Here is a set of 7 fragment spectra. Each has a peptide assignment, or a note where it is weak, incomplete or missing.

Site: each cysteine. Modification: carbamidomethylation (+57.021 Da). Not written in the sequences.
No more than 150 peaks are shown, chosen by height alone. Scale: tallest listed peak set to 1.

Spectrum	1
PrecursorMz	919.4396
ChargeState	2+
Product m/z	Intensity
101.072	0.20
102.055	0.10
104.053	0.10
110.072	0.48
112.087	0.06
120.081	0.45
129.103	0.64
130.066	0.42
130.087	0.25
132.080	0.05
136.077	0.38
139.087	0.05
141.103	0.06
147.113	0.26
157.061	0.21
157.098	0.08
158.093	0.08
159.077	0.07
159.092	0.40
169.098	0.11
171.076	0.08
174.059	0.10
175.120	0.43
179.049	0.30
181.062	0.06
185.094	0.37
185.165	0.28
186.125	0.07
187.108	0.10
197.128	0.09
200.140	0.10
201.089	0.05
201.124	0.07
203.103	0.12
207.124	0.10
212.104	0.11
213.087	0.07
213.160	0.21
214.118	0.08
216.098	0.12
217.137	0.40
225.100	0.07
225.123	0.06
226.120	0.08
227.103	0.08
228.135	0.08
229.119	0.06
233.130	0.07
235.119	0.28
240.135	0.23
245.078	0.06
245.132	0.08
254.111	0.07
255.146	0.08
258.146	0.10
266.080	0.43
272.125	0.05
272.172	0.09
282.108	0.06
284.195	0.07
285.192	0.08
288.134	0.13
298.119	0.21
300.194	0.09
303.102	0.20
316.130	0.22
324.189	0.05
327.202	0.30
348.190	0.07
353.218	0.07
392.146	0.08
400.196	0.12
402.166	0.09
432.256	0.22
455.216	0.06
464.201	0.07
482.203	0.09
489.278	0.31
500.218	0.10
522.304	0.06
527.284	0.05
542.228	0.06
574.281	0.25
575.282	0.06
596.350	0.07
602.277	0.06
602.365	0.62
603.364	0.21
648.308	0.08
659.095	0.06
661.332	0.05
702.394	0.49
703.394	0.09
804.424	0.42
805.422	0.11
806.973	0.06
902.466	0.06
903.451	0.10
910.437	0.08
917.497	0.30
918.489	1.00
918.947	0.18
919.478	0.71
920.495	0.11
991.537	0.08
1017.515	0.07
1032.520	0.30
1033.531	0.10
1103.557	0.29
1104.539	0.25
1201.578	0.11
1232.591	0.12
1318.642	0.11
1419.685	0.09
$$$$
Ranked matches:
#1 EWTTSQADISDIGGLSR as its M+2 isotope, fairly high
Labelled peaks: y(1) 175.120; y(4) 432.256; y(5) 489.278; y(6) 602.365; y(8) 804.424; y(9) 917.497; y(10) 1032.520; y(11) 1103.557; y(13) 1318.642; y(14) 1419.685; b(2) 316.130; y(1)-NH3 158.093; b(2)-H2O 298.119; b(4)-H2O 500.218; a(1) 102.055; a(2) 288.134; internal-IGG 228.135; internal-GLS-H2O 240.135; internal-GLS 258.146; imm(Q) 101.072; imm(R-NH3) 112.087; imm(W) 159.092; y(6) M+1 603.364; y(8) M+1 805.422; y(10) M+1 1033.531

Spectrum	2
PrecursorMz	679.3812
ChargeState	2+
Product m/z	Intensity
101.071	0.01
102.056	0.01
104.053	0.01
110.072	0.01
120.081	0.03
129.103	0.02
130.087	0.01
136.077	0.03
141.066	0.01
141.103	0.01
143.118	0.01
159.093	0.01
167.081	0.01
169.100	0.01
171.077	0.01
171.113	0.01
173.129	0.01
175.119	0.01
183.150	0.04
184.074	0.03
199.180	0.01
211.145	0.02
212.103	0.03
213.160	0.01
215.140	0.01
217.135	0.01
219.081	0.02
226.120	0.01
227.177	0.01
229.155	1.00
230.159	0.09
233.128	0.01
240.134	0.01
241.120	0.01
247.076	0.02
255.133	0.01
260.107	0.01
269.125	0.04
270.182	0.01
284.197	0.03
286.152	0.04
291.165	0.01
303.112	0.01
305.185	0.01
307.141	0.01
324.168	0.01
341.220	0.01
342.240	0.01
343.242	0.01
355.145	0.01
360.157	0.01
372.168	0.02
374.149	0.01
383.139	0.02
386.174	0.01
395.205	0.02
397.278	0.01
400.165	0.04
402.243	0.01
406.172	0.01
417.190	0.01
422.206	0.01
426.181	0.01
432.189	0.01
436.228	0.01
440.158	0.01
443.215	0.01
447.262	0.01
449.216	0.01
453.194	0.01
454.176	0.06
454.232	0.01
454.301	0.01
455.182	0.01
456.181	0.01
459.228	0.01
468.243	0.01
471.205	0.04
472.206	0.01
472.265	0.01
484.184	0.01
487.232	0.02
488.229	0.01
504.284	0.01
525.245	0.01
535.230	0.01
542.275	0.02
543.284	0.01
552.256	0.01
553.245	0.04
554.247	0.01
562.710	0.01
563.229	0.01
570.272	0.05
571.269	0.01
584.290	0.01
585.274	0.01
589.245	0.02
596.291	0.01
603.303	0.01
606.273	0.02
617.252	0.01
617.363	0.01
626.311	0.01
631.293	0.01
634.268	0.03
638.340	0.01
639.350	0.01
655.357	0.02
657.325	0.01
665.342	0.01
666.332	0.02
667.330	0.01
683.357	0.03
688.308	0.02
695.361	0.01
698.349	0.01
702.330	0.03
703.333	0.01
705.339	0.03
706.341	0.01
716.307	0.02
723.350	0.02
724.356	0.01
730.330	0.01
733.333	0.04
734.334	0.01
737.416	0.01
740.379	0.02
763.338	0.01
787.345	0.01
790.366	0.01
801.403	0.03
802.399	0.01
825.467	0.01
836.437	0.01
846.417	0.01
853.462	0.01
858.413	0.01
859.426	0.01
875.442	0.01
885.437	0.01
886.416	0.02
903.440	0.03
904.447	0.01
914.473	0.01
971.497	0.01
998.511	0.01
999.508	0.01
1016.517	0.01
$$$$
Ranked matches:
#1 YPNGMAVLGLLPL, high
Labelled peaks: y(2) 229.155; y(3) 342.240; b(4) 432.189; b(5) 563.229; b(6) 634.268; b(7) 733.333; b(8) 846.417; b(9) 903.440; b(10) 1016.517; y(2)-H2O 211.145; b(7)-NH3 716.307; b(9)-H2O 885.437; b(9)-NH3 886.416; b(10)-H2O 998.511; a(2) 233.128; a(5) 535.230; a(6) 606.273; a(7) 705.339; a(9) 875.442; internal-AV-CO 143.118; internal-AV 171.113; internal-LL-CO 199.180; internal-PN 212.103; internal-VL 213.160; internal-LL 227.177; internal-GMA 260.107; internal-PNG 269.125; internal-VLG 270.182; internal-AVL 284.197; internal-NGM 303.112; internal-AVLG 341.220; internal-NGMA 374.149; internal-PNGM 400.165; internal-PNGMA 471.205; internal-PNGMAV 570.272; imm(M) 104.053; imm(Y) 136.077; y(2) M+1 230.159; y(3) M+1 343.242; internal-PNGMA M+1 472.206; a(7) M+1 706.341; b(7) M+1 734.334; b(9) M+1 904.447; b(10)-H2O M+1 999.508

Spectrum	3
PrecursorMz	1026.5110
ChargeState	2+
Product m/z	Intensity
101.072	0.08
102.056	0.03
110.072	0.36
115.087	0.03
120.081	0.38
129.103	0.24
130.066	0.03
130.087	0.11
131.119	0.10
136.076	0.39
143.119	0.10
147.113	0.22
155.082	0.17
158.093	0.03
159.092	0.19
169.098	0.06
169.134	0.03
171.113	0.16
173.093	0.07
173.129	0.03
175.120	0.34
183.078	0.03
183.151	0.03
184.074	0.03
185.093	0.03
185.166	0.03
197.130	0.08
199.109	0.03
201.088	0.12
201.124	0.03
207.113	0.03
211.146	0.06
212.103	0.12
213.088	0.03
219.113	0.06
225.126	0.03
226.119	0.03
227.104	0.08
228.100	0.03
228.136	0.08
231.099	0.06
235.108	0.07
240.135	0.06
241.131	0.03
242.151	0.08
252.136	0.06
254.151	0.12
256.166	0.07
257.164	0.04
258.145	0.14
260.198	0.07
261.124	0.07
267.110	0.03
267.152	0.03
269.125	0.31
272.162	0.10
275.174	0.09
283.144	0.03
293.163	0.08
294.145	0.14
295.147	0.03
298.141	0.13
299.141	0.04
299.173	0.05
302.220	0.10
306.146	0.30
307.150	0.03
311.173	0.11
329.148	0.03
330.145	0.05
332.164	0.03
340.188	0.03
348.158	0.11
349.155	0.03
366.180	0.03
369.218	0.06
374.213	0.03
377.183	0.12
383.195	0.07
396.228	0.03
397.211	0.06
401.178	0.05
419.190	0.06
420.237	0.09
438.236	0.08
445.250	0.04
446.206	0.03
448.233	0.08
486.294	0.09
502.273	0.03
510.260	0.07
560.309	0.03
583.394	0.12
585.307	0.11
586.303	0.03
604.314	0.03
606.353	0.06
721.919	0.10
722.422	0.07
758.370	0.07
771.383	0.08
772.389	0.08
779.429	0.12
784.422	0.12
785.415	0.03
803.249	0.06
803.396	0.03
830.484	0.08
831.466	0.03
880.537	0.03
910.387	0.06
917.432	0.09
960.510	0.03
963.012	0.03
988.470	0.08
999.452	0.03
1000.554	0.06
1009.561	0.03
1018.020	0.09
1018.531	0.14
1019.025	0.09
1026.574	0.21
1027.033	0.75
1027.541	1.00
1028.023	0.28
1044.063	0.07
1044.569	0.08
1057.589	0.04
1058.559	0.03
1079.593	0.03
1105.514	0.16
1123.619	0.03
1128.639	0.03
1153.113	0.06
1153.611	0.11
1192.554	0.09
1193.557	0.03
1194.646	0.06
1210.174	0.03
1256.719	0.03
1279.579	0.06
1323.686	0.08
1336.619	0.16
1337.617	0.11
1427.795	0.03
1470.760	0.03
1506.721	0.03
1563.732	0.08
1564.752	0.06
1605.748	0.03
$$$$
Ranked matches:
#1 LQPGNPSLGSSEIWFYQK as its M+1 isotope, medium
#2 LQPGN[+0.9840]PSLGSSEIWFYQK, very low
Labelled peaks for the first candidate: y(1) 147.113; y(2) 275.174; y(3) 438.236; y(4) 585.307; y(5) 771.383; b(2) 242.151; b(4) 396.228; y(1)-H2O 129.103; y(1)-NH3 130.087; y(2)-H2O 257.164; y(2)-NH3 258.145; b(2)-NH3 225.126; imm(Q) 101.072; imm(E) 102.056; imm(F) 120.081; imm(Y) 136.076; imm(W) 159.092; y(5) M+1 772.389

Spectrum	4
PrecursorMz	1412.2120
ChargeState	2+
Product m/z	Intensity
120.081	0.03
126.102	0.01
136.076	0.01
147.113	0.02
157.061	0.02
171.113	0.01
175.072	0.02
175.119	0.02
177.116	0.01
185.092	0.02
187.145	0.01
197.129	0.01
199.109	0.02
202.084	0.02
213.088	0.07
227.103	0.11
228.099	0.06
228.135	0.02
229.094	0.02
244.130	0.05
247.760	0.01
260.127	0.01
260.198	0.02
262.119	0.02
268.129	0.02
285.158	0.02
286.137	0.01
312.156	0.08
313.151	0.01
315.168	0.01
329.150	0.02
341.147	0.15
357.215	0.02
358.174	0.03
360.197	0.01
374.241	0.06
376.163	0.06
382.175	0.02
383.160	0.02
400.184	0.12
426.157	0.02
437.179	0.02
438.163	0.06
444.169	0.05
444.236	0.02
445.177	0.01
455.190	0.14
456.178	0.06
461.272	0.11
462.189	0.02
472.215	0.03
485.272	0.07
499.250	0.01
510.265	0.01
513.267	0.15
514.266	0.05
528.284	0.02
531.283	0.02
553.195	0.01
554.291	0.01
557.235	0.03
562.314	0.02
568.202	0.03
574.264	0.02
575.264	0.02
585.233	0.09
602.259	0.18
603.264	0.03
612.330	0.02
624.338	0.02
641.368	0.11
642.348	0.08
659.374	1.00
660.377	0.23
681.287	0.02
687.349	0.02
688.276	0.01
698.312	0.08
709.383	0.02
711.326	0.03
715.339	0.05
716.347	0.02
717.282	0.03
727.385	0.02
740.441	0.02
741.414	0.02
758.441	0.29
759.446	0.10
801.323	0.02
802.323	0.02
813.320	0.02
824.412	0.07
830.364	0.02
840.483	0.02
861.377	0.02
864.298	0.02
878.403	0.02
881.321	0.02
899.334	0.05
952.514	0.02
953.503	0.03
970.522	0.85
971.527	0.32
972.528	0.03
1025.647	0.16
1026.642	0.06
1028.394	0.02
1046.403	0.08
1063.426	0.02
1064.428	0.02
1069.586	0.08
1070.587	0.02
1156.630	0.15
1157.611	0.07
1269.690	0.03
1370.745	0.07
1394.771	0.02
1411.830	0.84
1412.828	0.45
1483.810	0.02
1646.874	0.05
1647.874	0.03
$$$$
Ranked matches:
#1 SSATDPENNFIYLTISVPDVPTSNLK as its M+1 isotope, high
Labelled peaks: y(1) 147.113; y(2) 260.198; y(3) 374.241; y(4) 461.272; y(5) 562.314; y(6) 659.374; y(7) 758.441; y(9) 970.522; y(10) 1069.586; y(11) 1156.630; y(12) 1269.690; y(13) 1370.745; y(14) 1483.810; y(15) 1646.874; b(2) 175.072; b(5) 462.189; b(7) 688.276; b(8) 802.323; b(10) 1063.426; y(3)-NH3 357.215; y(6)-H2O 641.368; y(6)-NH3 642.348; y(7)-H2O 740.441; y(7)-NH3 741.414; y(9)-H2O 952.514; y(9)-NH3 953.503; b(2)-H2O 157.061; b(3)-H2O 228.099; b(4)-H2O 329.150; b(5)-H2O 444.169; b(9)-NH3 899.334; b(10)-NH3 1046.403; internal-PT-CO 171.113; internal-DP-CO 185.092; internal-VP 197.129; internal-PT 199.109; internal-SN 202.084; internal-DP 213.088; internal-PE 227.103; internal-NL 228.135; internal-NN 229.094; internal-NF 262.119; internal-VPD 312.156; internal-SNL 315.168; internal-PEN 341.147; internal-NNF 376.163; internal-PTSN 400.184; internal-PENN 455.190; internal-PTSNL 513.267; internal-PENNF 602.259; internal-PENNFI 715.339; imm(F) 120.081; imm(Y) 136.076; internal-PTSNL M+1 514.266; internal-PENNF M+1 603.264; y(6) M+1 660.377; internal-PENNFI M+1 716.347; y(7) M+1 759.446; y(9) M+1 971.527; y(9) M+2 972.528; b(10) M+1 1064.428; y(10) M+1 1070.587; y(15) M+1 1647.874

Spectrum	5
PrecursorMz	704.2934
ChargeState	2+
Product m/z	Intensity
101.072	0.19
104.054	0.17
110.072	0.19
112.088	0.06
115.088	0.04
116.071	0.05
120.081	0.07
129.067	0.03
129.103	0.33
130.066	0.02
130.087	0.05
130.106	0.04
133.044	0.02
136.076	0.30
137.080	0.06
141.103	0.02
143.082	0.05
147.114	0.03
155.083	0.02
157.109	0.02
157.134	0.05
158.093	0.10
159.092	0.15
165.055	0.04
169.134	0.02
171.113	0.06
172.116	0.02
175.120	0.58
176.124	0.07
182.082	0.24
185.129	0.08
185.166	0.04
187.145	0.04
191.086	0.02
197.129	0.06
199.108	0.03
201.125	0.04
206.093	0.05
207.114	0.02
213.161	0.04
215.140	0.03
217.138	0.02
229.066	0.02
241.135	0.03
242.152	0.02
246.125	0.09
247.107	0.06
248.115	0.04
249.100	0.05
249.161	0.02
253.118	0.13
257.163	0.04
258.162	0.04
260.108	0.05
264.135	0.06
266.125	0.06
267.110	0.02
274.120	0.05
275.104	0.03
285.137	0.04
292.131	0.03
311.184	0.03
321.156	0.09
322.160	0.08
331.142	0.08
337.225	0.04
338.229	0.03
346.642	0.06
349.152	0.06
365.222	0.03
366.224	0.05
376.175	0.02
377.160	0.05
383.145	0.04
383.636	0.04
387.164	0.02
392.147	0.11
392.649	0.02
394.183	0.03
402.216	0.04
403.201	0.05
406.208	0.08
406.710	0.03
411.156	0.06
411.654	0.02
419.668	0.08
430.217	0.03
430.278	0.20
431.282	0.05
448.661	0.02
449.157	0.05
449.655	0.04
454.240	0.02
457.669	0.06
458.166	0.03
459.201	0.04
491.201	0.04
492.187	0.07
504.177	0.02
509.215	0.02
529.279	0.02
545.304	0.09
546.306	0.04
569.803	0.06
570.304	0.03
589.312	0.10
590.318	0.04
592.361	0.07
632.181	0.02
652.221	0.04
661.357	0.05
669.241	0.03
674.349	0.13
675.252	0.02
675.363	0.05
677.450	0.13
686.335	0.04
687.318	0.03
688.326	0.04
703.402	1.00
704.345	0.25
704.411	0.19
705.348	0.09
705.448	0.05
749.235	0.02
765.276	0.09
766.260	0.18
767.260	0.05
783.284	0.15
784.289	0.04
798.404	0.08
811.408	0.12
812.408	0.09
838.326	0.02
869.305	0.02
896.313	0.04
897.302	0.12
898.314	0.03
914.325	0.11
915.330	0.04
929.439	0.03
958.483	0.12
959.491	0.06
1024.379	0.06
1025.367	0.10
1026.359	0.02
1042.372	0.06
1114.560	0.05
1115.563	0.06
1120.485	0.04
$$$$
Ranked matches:
#1 QHQDCNMQIAY, high
Labelled peaks: y(1) 182.082; y(2) 253.118; b(2) 266.125; b(3) 394.183; b(4) 509.215; b(5) 669.241; b(6) 783.284; b(6)++ 392.147; b(7) 914.325; b(7)++ 457.669; b(2)-H2O 248.115; b(2)-NH3 249.100; b(3)-H2O 376.175; b(3)-NH3 377.160; b(4)-H2O 491.201; b(4)-NH3 492.187; b(5)-NH3 652.221; b(6)-H2O 765.276; b(6)-NH3 766.260; b(6)-H2O++ 383.145; b(6)-NH3++ 383.636; b(7)-H2O 896.313; b(7)-NH3 897.302; b(7)-H2O++ 448.661; b(7)-NH3++ 449.157; b(8)-H2O 1024.379; b(8)-NH3 1025.367; a(1) 101.072; imm(M) 104.054; imm(H) 110.072; imm(C(cam)) 133.044; imm(Y) 136.076; imm(Y) M+1 137.080; b(6)++ M+1 392.649; b(7)-NH3++ M+1 449.655; b(6)-NH3 M+1 767.260; b(6) M+1 784.289; b(7) M+1 915.330

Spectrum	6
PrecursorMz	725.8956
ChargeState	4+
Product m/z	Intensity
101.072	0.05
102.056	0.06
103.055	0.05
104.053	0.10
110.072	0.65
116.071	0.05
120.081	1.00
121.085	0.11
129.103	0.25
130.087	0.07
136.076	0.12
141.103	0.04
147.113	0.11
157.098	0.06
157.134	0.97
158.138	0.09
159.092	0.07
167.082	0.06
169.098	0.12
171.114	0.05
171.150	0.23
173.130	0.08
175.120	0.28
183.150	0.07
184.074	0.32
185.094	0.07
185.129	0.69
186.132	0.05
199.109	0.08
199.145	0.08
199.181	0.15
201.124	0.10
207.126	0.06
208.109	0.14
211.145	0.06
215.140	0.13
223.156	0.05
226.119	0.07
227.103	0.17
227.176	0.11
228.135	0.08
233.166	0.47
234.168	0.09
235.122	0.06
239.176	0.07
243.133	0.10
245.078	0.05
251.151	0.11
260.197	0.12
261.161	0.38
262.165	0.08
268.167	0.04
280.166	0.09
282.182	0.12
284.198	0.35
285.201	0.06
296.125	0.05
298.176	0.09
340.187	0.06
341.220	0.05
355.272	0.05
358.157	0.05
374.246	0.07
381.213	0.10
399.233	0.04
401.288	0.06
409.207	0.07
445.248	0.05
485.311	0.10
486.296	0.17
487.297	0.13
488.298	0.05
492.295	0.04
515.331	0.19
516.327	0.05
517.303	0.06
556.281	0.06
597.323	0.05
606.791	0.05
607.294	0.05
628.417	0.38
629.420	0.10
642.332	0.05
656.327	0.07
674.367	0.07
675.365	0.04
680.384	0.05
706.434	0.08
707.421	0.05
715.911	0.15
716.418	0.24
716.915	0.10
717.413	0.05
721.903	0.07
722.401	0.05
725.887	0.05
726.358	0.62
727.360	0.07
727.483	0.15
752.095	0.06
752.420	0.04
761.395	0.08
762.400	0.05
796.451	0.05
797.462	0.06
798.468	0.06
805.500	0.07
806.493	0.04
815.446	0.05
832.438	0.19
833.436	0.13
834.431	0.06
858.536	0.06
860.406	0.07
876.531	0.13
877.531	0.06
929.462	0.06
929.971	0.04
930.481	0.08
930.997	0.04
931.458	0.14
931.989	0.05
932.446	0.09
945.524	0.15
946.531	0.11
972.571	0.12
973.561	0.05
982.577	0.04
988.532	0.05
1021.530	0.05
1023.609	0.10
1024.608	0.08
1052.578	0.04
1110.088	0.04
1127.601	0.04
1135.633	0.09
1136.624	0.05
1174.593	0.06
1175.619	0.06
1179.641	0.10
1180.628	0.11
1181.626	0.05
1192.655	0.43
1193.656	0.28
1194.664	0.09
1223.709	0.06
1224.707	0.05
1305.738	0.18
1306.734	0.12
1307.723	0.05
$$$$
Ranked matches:
#1 AIVVGNQDKLNSAFHLGYNMVLNLLR as its M+1 isotope, medium
#2 AIVVGNQDKLN[+0.9840]SAFHLGYNMVLNLLR, very low
Labelled peaks for the first candidate: y(1) 175.120; y(3) 401.288; y(4) 515.331; y(5) 628.417; y(8) 972.571; y(9) 1135.633; y(10) 1192.655; y(11) 1305.738; y(12)++ 721.903; b(2) 185.129; b(3) 284.198; b(19)++ 1021.530; y(10)-NH3 1175.619; a(2) 157.134; internal-VG-CO 129.103; internal-VG 157.098; internal-LG 171.114; internal-VV-CO 171.150; internal-VV 199.145; internal-LL-CO 199.181; internal-HL-CO 223.156; internal-LL 227.176; internal-LN 228.135; internal-HL 251.151; internal-LNL 341.220; imm(Q) 101.072; imm(M) 104.053; imm(H) 110.072; imm(F) 120.081; imm(Y) 136.076; imm(F) M+1 121.085; a(2) M+1 158.138; b(2) M+1 186.132; b(3) M+1 285.201; y(5) M+1 629.420; y(12)++ M+1 722.401; y(10) M+1 1193.656; y(10) M+2 1194.664; y(11) M+1 1306.734

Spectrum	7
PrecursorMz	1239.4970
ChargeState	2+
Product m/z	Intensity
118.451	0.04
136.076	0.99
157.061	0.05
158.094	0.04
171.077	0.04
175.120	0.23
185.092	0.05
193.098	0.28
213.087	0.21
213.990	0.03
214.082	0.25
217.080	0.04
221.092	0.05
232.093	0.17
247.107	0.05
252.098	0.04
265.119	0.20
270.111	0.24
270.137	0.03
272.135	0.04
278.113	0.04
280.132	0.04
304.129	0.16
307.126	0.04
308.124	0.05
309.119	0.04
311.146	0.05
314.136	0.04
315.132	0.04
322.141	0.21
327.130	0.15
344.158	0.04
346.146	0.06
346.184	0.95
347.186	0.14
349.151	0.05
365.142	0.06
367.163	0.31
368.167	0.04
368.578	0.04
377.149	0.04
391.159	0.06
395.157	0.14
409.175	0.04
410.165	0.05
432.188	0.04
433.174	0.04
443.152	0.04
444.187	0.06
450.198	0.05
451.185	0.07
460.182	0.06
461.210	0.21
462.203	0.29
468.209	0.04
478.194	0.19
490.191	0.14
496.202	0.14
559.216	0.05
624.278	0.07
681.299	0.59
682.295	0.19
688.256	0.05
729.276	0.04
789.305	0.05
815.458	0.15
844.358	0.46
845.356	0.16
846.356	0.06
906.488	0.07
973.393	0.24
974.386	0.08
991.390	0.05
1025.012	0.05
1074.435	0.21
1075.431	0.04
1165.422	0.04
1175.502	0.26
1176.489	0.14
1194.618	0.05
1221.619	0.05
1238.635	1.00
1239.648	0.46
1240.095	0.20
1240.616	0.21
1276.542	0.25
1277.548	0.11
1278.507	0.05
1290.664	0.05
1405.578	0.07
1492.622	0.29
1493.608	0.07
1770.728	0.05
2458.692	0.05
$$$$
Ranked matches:
#1 SSGYTPDGGYSETTTEYGYDGNR as its M+1 isotope, high
Labelled peaks: y(1) 175.120; y(3) 346.184; y(4) 461.210; y(5) 624.278; y(6) 681.299; y(7) 844.358; y(8) 973.393; y(9) 1074.435; y(10) 1175.502; y(11) 1276.542; y(12) 1405.578; y(13) 1492.622; y(18)++ 991.390; b(3) 232.093; b(4) 395.157; b(5) 496.202; y(1)-NH3 158.094; y(2)-NH3 272.135; y(4)-NH3 444.187; b(2)-H2O 157.061; b(3)-H2O 214.082; b(4)-H2O 377.149; b(5)-H2O 478.194; a(4) 367.163; a(5) 468.209; internal-PD-CO 185.092; internal-GY-CO 193.098; internal-PD 213.087; internal-SE 217.080; internal-GY 221.092; internal-YT-H2O 247.107; internal-YT 265.119; internal-PDG 270.111; internal-GGY 278.113; internal-GYT-H2O 304.129; internal-SGY 308.124; internal-TPD 314.136; internal-GYT 322.141; internal-PDGG 327.130; internal-SGYT 409.175; internal-TEYG 451.185; internal-PDGGY 490.191; imm(Y) 136.076; y(3) M+1 347.186; a(4) M+1 368.167; y(7) M+1 845.356; y(7) M+2 846.356; y(9) M+1 1075.431; y(11) M+1 1277.548

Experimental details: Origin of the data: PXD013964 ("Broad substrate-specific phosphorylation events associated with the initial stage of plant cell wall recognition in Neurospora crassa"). Organism(s): Neurospora crassa. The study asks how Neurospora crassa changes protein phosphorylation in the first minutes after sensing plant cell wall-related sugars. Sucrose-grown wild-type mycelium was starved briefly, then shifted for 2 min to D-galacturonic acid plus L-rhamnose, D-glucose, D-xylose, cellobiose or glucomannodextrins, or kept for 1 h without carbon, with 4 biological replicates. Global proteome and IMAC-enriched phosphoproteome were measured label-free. Sample conditions: strain: FGSC 2489; genotype: wild type; medium: Vogel's salts, pre-grown on 2% sucrose; treatment: cellobiose; dose: 0.5%; time: 2 minute. Protein cleavage by trypsin. Spectrometer: Q Exactive.